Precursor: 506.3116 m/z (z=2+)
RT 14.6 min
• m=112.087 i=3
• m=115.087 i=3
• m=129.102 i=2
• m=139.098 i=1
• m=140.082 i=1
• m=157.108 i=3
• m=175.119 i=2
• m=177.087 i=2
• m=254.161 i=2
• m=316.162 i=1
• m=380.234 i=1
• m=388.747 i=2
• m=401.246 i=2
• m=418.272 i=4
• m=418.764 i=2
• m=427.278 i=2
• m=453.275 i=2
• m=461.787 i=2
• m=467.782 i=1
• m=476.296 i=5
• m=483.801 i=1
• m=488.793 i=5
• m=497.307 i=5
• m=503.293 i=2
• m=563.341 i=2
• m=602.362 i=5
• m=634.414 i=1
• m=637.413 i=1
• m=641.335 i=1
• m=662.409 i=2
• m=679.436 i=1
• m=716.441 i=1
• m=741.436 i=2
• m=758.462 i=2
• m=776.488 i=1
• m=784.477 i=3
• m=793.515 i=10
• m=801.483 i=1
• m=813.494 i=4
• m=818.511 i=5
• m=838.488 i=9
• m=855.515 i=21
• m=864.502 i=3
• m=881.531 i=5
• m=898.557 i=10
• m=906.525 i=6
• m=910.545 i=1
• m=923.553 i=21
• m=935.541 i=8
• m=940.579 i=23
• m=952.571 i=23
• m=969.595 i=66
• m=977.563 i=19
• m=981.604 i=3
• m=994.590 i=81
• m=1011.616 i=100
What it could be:
1) RPRVAVRSA - 90%
Mods: none
Molecular formula: C42H78N18O11
Calculated monoisotopic mass: 1010.6097 Da
Bond coverage: 7 of 8
From protein: Keratin, type II cytoskeletal 7 (KRT7, P08729)
Precursor neutral mass: 1010.609 Da
Order not fixed by the main ion series: A5-V6
Explained peaks: 1011.616 parent+; 855.515 y8+; 838.488 y8-NH3+; 818.511 b7-NH3+; 602.362 y6+; 497.307 parent-H2O++; 418.272 b7++; 112.087 immonium R-NH3; 461.787 b8++; 758.462 y7+; 453.275 b8-NH3++; 662.409 b6-NH3+; 254.161 b2+; 177.087 y2+; 563.341 b5-NH3+; 741.436 y7-NH3+; 503.293 y5+; 316.162 y3-NH3+; 679.436 b6+

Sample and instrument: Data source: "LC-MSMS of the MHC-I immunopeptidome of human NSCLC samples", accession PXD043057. The sample originates from Homo sapiens. Conditions of this sample: material: lung tumor tissue; clinical group: non-small cell lung carcinoma; extract: MHC class I immunoprecipitation (W6/32), eluted peptides. No protease was used to prepare these peptides. Spectrometer: orbitrap.